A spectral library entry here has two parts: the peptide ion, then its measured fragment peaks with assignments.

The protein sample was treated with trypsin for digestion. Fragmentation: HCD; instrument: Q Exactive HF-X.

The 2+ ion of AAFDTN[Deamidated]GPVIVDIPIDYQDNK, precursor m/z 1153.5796
[110.272, 4%]
[120.083, 11%] = imm(F)
[133.088, 11%]
[143.083, 4%] = b2+
[177.115, 3%]
[197.131, 4%] = int(PV)
[217.085, 3%] = int(DT)
[244.097, 4%] = int(QD)
[261.160, 7%] = y2+
[263.106, 6%] = int(FD)
[290.154, 3%] = b3+
[310.217, 3%] = int(PVI)
[359.162, 3%] = y3-NH3+
[364.156, 6%] = int(FDT)
[369.181, 3%] = int(N[Deamidated]GPV)
[376.187, 7%] = y3+
[405.182, 6%] = b4+
[482.268, 5%]
[487.223, 3%] = y4-NH3+
[488.221, 4%] = b5-H2O+
[489.301, 6%]
[504.249, 10%] = y4+
[506.232, 8%] = b5+
[524.316, 5%] = int(PVIVD)
[536.205, 4%]
[581.338, 4%]
[583.317, 3%]
[585.256, 4%]
[603.245, 4%] = b6-H2O+
[617.301, 4%] = int(PIDYQ)
[621.258, 4%] = b6+
[660.270, 6%] = b7-H2O+
[667.314, 17%] = y5+
[678.278, 8%] = b7+
[732.331, 12%] = int(PIDYQD)
[782.341, 16%] = y6+
[846.404, 5%]
[852.450, 4%]
[856.397, 7%] = b9-H2O+
[869.521, 6%]
[874.405, 12%] = b9+
[944.553, 5%]
[945.557, 6%]
[951.482, 3%]
[969.484, 6%] = b10-H2O+
[974.473, 4%] = y8-H2O+
[975.458, 7%] = y8-NH3+
[987.491, 9%] = b10+
[992.482, 100%] = y8+
[1086.560, 4%] = b11+
[1105.567, 15%] = y9+
[1183.620, 3%]
[1201.588, 4%] = b12+
[1220.596, 25%] = y10+
[1259.607, 11%]
[1298.581, 3%]
[1299.587, 3%]
[1314.674, 3%] = b13+
[1317.684, 6%]
[1319.668, 37%] = y11+
[1432.748, 17%] = y12+
[1628.873, 11%] = y14+
[1685.906, 5%] = y15+
[1800.934, 4%] = y16+
Match confidence: 99%